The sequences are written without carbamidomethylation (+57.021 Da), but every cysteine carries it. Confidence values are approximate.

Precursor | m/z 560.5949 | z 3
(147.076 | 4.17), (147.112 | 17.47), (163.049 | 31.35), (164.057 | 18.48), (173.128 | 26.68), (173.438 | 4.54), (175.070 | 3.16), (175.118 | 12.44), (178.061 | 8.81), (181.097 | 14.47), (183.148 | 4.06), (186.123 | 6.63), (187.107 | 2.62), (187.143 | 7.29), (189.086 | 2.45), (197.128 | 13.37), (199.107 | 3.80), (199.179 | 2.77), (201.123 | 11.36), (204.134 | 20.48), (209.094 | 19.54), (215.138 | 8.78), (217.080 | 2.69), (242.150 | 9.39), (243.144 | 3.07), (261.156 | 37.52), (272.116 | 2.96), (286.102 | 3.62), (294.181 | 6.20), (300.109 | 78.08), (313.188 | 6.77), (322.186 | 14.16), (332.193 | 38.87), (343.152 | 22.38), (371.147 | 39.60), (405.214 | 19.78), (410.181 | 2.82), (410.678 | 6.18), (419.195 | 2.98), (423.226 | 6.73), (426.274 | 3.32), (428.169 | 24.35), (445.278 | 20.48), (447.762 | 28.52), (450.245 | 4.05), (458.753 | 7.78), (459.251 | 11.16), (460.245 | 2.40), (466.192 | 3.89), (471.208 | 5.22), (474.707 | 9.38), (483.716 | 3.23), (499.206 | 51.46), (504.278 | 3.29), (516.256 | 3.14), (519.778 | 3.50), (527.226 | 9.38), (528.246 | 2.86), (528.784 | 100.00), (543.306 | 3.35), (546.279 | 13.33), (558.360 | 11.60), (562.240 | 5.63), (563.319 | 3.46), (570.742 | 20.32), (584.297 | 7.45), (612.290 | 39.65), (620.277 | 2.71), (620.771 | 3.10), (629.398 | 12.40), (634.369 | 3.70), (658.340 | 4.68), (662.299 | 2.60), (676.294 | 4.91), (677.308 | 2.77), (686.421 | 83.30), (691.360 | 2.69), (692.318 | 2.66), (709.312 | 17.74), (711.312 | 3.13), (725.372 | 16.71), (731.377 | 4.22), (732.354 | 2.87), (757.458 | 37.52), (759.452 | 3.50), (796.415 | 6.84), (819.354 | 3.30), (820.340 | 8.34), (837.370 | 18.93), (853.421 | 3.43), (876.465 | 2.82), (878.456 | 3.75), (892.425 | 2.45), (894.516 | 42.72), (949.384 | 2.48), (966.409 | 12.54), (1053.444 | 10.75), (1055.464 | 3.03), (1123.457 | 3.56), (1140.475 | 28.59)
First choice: EPITVSSEQM[+31.9898]SHFR [90%]
Modified residues: dioxidation on M10 | Calculated mass: 1678.7621 Da | Precursor mass error: +0.5 ppm | Matched intensity: 18% | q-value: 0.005 | Protein: Carbonic anhydrase 2 (Ca2, P00920) | Protein positions: 213-226 | Measured neutral mass: 1678.763 Da | Order not fixed by the main ion series: E1-T4
Assigned peaks: 175.118 (y1), 199.107 (a2), 209.094 (b2-H2O), 322.186 (y2), 410.181 (y6-H2O++), 410.678 (y6-NH3++), 423.226 (b4-H2O), 459.251 (y3), 474.707 (y7-H2O++), 527.226 (y8++), 546.279 (y4), 570.742 (y9++), 620.277 (y10++), 709.312 (y5), 819.354 (y6-H2O), 820.340 (y6-NH3), 837.370 (y6), 949.384 (y7-NH3), 966.409 (y7), 1053.444 (y8), 1123.457 (y9-NH3), 1140.475 (y9)

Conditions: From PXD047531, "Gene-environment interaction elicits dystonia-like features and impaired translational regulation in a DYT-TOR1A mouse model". The biological source of the sample is Mus musculus. Tissue lysed in RIPA buffer, acetone precipitated, reduced and alkylated, separated by SDS-PAGE, each lane cut into 15 slices and digested in-gel with trypsin; nanoLC-MS/MS on Orbitrap Fusion, 30 min C18 gradient, HCD, data-dependent label-free acquisition. Enzymatic digestion was performed using trypsin. Acquisition details: instrument Orbitrap Fusion, fragmentation HCD.